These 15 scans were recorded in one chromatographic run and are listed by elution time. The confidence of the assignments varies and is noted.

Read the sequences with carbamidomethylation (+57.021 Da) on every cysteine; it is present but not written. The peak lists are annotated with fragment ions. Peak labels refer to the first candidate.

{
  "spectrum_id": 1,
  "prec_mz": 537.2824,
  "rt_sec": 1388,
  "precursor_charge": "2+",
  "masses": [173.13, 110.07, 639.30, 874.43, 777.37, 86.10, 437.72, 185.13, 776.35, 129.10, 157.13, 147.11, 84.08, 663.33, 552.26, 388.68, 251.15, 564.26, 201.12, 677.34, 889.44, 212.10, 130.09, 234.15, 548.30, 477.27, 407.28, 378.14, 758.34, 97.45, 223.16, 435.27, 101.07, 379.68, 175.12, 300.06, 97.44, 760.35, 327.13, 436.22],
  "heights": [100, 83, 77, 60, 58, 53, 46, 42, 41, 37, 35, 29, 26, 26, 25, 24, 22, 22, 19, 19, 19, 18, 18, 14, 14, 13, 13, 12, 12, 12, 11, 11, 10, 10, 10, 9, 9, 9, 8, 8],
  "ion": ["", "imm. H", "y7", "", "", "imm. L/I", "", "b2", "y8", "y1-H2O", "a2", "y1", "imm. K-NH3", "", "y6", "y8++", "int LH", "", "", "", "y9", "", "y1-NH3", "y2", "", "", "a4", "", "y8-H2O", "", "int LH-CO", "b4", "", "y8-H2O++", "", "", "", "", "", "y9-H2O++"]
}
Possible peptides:
  ALLHSGSSSSK, 99%
Mods: none; Precursor error: -1.0 ppm; Neutral mass: 1072.550 Da

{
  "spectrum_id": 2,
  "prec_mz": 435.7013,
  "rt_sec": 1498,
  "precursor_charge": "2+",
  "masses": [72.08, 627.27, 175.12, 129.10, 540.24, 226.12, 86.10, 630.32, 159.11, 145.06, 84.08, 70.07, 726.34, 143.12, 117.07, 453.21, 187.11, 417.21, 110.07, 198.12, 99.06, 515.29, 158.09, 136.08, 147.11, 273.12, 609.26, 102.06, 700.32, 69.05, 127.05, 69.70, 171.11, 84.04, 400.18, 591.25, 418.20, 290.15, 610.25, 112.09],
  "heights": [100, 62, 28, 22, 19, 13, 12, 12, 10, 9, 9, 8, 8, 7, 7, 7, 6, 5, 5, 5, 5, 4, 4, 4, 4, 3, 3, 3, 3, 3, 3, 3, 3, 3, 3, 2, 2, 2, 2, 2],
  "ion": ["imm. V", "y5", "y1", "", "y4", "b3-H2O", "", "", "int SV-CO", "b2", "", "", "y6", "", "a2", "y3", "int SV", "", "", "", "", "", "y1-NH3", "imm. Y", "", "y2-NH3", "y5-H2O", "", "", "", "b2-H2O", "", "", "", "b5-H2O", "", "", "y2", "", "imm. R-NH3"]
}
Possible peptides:
  GSVSSYDR, 99%
Mods: none; Precursor error: +0.2 ppm; Neutral mass: 869.388 Da

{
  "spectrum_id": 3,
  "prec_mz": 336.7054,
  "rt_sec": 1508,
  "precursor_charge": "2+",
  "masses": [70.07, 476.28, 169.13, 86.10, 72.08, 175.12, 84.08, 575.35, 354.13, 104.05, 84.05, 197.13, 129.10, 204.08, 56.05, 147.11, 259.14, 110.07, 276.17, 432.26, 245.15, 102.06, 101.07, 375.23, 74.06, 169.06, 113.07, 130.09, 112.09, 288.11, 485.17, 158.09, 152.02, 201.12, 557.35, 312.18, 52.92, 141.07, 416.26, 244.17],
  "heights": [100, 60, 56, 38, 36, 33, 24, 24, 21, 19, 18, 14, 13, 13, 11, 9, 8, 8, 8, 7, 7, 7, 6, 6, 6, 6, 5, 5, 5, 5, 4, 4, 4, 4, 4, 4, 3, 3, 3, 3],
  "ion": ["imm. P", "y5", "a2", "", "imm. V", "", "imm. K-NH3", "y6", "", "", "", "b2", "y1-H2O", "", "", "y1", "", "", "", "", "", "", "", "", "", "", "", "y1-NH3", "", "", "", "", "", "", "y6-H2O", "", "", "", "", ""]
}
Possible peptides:
  PVKGGSK, 85%
Mods: none; Precursor error: -0.6 ppm; Neutral mass: 671.396 Da

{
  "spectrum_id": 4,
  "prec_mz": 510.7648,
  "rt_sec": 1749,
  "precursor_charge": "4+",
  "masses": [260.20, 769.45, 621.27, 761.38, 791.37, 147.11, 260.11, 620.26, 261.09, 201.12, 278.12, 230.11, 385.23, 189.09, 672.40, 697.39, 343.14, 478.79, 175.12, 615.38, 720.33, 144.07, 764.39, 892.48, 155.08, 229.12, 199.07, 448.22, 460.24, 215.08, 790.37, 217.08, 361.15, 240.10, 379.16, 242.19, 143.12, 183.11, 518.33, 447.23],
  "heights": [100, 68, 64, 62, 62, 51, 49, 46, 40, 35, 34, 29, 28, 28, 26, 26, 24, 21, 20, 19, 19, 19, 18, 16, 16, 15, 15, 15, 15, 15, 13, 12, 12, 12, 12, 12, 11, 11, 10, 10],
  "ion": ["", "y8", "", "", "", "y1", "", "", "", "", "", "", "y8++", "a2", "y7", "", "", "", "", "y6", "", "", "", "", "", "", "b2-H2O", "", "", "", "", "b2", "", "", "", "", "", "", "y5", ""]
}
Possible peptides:
  DTQAEKQEQAAAPGPAATKK, 90%
Mods: none; Precursor error: +0.9 ppm; Neutral mass: 2039.030 Da

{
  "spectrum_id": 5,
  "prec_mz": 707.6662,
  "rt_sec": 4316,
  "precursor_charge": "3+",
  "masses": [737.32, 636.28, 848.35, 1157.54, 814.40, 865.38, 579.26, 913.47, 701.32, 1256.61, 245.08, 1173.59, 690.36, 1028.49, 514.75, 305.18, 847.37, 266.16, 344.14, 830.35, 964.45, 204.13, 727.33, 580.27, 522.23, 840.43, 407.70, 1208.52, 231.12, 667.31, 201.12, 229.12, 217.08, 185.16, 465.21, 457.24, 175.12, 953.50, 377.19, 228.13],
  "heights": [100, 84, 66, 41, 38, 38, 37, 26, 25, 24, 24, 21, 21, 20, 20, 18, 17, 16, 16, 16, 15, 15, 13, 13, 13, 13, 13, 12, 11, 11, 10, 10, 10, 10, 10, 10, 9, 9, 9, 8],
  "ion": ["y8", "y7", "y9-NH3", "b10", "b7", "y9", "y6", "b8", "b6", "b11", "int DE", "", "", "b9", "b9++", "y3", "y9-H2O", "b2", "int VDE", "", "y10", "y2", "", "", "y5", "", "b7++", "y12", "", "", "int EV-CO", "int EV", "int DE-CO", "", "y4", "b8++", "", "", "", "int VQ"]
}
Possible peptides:
  KHGCAFLVDEVQTGGGCTGK, 99%
Mods: only the fixed ones; Precursor error: -0.5 ppm; Neutral mass: 2119.977 Da

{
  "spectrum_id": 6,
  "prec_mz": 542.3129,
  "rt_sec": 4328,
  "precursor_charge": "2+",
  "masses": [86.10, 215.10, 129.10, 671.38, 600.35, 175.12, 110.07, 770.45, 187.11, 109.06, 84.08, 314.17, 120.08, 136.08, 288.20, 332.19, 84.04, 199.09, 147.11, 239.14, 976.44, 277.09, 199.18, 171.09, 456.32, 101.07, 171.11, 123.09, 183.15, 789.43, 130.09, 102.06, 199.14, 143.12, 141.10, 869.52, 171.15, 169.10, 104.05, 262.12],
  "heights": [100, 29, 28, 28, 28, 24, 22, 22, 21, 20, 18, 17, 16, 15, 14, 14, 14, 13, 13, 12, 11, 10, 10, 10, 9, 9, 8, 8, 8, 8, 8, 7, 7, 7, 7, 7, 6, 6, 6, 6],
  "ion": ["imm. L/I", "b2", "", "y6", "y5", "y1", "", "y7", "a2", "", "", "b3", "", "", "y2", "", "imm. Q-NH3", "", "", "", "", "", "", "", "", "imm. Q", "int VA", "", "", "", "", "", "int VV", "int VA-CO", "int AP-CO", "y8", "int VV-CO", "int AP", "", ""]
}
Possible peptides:
  DVVVAPSQLR, 99%
Mods: none; Precursor error: +2.6 ppm; Neutral mass: 1082.611 Da

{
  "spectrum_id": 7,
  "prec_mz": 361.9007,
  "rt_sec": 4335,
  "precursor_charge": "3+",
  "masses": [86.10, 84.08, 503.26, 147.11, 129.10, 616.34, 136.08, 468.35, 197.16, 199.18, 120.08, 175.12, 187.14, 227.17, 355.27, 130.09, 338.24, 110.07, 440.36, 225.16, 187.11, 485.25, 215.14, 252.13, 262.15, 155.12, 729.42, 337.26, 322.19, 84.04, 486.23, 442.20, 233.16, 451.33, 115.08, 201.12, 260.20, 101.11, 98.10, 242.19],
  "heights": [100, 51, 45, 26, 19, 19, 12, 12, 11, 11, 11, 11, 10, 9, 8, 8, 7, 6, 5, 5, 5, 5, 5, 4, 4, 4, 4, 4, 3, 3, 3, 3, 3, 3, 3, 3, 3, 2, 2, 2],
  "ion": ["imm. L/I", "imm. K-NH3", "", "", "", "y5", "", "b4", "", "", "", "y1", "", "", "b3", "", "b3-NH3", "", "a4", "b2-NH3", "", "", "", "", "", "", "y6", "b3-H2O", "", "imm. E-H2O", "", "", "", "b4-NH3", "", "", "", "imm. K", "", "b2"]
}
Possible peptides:
  LKILQAELR, 98%
Mods: none; Precursor error: -0.8 ppm; Neutral mass: 1082.680 Da

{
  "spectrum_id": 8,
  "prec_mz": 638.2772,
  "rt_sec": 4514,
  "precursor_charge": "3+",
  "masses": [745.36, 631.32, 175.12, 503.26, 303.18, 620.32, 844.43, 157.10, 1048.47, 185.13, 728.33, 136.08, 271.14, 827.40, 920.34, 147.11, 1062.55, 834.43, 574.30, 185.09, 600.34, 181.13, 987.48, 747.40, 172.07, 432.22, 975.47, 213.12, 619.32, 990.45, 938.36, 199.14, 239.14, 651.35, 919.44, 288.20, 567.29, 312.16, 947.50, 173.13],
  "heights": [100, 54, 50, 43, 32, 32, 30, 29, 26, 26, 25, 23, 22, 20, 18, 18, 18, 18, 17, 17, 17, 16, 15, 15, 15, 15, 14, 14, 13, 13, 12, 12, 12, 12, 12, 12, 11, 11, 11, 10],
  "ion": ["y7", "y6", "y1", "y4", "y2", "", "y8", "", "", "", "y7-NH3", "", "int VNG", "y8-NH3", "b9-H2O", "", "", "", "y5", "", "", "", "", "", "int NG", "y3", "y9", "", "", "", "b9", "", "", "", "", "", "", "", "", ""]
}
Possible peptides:
  MAGTMETSEMVNGAAEQR, 99%
Mods: none; Precursor error: -1.4 ppm; Neutral mass: 1911.810 Da

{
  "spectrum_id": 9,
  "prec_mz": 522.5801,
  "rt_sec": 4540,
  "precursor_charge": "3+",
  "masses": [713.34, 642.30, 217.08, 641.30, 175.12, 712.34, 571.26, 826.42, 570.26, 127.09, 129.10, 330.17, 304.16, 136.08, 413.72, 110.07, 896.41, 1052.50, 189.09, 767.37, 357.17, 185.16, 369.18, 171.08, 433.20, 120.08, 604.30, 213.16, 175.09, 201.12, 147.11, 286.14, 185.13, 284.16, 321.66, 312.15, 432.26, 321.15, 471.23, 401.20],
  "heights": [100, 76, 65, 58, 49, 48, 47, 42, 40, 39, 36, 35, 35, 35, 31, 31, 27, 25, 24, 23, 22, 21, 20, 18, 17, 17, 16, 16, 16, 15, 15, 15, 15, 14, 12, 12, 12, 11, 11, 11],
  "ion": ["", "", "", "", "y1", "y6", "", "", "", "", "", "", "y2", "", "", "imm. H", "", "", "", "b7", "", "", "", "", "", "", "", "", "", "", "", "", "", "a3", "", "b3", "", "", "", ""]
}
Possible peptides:
  VPDRDSPSHSSPER, 90%
Mods: none; Precursor error: -2.9 ppm; Neutral mass: 1564.718 Da

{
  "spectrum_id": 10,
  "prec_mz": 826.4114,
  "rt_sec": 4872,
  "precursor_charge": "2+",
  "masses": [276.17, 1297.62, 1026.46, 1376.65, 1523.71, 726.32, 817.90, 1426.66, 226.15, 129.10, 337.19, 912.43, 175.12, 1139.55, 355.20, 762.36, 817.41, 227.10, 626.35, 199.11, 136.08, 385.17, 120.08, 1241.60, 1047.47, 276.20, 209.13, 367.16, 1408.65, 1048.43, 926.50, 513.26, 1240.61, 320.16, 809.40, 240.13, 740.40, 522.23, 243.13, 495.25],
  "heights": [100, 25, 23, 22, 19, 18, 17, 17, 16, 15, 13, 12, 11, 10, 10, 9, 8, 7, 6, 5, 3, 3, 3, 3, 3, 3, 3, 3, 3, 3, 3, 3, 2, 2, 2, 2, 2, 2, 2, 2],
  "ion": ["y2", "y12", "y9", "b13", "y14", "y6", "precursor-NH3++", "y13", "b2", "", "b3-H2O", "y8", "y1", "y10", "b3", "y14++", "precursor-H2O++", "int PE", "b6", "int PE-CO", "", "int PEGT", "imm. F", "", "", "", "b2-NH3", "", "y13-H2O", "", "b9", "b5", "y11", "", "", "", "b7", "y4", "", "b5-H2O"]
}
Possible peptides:
  KPEGTINSVGFMDTR, 99%
Mods: none; Precursor error: +2.8 ppm; Neutral mass: 1650.808 Da

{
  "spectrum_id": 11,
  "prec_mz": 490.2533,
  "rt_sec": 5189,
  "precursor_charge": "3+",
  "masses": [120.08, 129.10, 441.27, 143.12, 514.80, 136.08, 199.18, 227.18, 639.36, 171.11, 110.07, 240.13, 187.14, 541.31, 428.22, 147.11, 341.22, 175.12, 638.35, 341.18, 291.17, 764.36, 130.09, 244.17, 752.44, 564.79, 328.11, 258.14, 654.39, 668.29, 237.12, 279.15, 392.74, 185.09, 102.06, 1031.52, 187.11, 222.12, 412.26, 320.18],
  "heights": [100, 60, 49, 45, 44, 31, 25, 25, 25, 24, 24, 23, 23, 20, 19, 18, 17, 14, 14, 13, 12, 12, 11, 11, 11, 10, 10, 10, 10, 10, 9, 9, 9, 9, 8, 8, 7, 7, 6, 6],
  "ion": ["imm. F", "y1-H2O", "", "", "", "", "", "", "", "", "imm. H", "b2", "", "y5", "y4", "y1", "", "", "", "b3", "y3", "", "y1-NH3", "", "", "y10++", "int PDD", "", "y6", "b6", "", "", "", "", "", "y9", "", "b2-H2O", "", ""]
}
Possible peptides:
  [-17.0265]-QKTPDDFLLHGSK, 99%
Mods: cyclisation to pyroglutamate on the N-terminus; Precursor error: +1.5 ppm; Neutral mass: 1467.738 Da

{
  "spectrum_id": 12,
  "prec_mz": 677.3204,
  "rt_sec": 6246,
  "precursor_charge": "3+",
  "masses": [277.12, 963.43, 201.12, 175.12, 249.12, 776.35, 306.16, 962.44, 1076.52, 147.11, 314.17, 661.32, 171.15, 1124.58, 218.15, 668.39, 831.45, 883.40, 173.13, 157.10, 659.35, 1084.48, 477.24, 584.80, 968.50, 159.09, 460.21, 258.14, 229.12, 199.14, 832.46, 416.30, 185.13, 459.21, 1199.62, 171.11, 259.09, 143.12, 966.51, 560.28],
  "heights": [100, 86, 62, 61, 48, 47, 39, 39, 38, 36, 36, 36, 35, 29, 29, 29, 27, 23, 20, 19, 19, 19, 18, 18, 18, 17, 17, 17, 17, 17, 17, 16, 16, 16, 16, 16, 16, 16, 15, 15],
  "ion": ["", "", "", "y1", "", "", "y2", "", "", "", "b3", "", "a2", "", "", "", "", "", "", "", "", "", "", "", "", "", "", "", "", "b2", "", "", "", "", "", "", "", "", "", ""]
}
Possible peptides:
  VVDAPGGGSMLVM[+15.9949]EHLDMR, 45%
  VVDAPGGGSM[+15.9949]LVMEHLDMR, 15%
Localization is not certain.
Neutral mass: 2028.939 Da

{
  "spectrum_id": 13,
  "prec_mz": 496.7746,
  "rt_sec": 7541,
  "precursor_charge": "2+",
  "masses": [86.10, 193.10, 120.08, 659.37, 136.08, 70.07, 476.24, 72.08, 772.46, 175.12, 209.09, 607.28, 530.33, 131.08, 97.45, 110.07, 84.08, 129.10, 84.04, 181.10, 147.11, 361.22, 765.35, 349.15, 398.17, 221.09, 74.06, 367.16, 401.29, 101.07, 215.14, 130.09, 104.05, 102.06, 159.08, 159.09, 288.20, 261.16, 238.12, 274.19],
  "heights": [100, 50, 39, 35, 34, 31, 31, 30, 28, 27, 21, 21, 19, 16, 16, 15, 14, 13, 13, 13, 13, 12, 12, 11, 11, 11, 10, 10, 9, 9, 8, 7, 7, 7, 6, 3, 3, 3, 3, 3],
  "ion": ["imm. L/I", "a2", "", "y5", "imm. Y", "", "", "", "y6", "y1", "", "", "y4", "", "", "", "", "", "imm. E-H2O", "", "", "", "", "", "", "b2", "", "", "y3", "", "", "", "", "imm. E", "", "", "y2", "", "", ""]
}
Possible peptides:
  GYLEELLR, 99%
Mods: none; Precursor error: +0.8 ppm; Neutral mass: 991.535 Da

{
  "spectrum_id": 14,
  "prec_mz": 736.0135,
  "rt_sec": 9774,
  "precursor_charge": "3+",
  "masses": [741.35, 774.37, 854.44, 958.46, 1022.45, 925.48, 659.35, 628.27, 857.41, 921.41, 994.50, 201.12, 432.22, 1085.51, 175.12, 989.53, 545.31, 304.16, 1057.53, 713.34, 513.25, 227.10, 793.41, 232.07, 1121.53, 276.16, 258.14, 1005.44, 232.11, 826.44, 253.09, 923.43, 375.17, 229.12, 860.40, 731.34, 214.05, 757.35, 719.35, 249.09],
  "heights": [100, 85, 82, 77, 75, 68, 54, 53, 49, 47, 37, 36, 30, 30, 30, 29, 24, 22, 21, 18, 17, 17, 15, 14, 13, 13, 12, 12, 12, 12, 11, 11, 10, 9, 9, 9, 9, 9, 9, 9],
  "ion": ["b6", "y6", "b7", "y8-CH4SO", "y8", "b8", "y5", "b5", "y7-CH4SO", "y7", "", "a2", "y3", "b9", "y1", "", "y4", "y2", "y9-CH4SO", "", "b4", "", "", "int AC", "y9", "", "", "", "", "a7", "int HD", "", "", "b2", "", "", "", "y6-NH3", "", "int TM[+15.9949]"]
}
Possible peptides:
  DIFHDLIACVTM[+15.9949]DNLQER, 99%
Mods: oxidation on M12; Precursor error: -0.3 ppm; Neutral mass: 2205.019 Da

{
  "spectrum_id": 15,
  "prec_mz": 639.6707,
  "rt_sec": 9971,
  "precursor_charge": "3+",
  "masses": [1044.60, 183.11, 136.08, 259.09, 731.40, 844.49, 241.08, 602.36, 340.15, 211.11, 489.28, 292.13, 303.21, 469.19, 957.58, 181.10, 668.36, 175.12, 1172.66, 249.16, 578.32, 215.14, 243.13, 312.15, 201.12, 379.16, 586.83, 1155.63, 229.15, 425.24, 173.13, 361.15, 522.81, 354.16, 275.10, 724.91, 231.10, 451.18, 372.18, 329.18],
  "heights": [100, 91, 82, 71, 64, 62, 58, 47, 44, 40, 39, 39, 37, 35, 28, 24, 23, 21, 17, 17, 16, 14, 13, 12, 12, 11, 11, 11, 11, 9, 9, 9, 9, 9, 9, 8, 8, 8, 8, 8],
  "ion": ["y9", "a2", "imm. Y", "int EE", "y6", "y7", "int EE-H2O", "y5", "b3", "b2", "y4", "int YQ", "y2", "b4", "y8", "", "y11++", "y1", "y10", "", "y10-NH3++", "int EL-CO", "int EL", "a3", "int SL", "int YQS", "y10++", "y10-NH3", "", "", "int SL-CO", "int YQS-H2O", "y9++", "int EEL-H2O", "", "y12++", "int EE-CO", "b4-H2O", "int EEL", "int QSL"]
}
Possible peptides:
  [-17.0265]-QVEELYQSLLELGEKR, 99%
Mods: cyclisation to pyroglutamate on the N-terminus; Precursor error: +0.6 ppm; Neutral mass: 1915.990 Da

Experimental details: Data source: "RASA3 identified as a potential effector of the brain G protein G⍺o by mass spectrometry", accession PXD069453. Taxon: Mus musculus. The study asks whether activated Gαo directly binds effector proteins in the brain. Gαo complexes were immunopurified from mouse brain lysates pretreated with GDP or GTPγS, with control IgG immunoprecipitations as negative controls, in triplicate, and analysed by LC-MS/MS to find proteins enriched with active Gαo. Conditions of this sample: material: whole brain lysate immunoprecipitate; treatment: anti-Gαo IP, GDP; dose: 100 µM nucleotide; extract: gel plug in-gel tryptic digest. The protease here was trypsin. The spectra come from Q Exactive Plus, and fragmentation was by HCD.